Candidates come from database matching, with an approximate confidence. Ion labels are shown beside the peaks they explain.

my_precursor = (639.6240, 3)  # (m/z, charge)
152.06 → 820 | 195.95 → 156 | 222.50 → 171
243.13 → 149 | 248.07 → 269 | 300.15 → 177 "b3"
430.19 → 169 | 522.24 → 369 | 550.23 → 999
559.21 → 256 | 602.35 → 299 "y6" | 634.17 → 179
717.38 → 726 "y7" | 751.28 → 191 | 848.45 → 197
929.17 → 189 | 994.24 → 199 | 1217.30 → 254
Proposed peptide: ADIEVSC(cam)FDYDGIDAVK
ID confidence: uncertain

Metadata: The sample comes from Caenorhabditis elegans. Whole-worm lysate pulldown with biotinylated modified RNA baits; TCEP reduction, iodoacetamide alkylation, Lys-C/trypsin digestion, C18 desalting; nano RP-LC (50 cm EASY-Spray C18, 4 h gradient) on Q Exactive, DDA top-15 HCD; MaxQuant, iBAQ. Sample details: material: whole worm lysate, RNA bait pulldown; time: gravid adult; medium: NGM plates with E. coli HB101. The protease used was trypsin. Data acquired on Q Exactive. Where isotope peaks gave a fragment's charge, it was converted to its singly charged m/z.